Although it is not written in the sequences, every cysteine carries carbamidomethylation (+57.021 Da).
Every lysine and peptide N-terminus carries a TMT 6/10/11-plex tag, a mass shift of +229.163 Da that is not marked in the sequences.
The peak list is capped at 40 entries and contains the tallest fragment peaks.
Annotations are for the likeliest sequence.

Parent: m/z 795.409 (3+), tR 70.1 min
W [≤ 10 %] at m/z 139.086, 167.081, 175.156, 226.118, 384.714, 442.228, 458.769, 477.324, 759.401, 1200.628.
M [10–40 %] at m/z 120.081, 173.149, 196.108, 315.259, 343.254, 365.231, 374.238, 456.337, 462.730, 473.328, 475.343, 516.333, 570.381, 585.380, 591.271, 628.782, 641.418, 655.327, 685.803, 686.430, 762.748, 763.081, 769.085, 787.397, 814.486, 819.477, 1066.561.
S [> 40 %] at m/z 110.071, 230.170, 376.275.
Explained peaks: y1 at 376.28, b1 at 343.25, b2 at 456.34, b3 at 585.38, b4 at 686.43, b5 at 814.49, b8 at 1200.63, y3-H3PO4 at 516.33, y5-H3PO4²⁺ at 365.23, y6-H2O²⁺ at 462.73, a1 at 315.26, precursor-H3PO4³⁺ at 762.75, whole tag at 230.17, precursor-H3PO4³⁺ M+1 at 763.08
Interpretation: LLETQEQEIEDGRAS[+79.9663]K 99%
Mods: phosphorylation on S15; Explained intensity: 47%; Backbone bonds with an ion: 7 of 15; Taxon: Homo sapiens; Order not fixed by the main ion series: E6-E8, I9-S15

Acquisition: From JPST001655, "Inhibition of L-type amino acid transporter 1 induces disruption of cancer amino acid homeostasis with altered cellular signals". This sample is of Homo sapiens origin. Proteolysis: trypsin. MS used: Q Exactive.